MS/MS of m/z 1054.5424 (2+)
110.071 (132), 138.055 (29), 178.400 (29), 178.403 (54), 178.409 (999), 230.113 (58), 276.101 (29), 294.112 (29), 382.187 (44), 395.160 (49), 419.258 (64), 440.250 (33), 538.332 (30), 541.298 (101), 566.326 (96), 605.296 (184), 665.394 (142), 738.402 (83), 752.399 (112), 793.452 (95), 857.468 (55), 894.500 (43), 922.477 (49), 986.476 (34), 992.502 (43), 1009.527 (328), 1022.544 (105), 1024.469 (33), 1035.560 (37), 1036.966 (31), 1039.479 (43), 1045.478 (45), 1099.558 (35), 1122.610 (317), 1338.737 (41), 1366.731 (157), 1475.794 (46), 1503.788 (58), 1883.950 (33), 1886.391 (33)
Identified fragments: 110.071 [immonium H]; 230.113 [y2-64]; 276.101 [y2-18]; 294.112 [y2]; 382.187 [internal-PFH]; 395.160 [y3]; 419.258 [b1]; 440.250 [internal-PLTQ]; 538.332 [a2]; 541.298 [y5-64]; 566.326 [b2]; 605.296 [y5]; 665.394 [b3]; 752.399 [b10^2]; 793.452 [b4]; 857.468 [b12^2]; 894.500 [b5]; 922.477 [y8-64]; 986.476 [y8]; 992.502 [b6-17]; 1009.527 [b6]; 1022.544 [precursor-64^2]; 1035.560 [y9-64]; 1099.558 [y9]; 1122.610 [b7]; 1338.737 [a9]; 1366.731 [b9]; 1475.794 [a10]; 1503.788 [b10]
Match: [+304.2071]-NFVQTDLPFHPLTQM[+15.9949]
ID confidence: 0.99
Modified residues: a TMTpro tag on the N-terminus and oxidation on M15
Molecular formula: C90[13C]7H147N21[15N]2O27S
Explained intensity: 64%
Source protein: Sortilin (SORT1, Q99523)
Species: Homo sapiens
Precursor neutral mass: 2107.070 Da
Specificity: one end was not made by the enzyme

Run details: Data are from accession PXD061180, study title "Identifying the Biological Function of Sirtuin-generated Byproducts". The sample comes from Homo sapiens. Conditions of this sample: strain: HCT116; material: cell lysate; extract: soluble fraction after 48-58 °C heat gradient; multiplexed treatments: water control, O-acetyl-ADP-ribose, ADP-ribose, nicotinamide, NAD, AMP (1 mM each). The proteins had been digested by trypsin. Spectra were acquired by HCD fragmentation; the instrument was Orbitrap Fusion Lumos.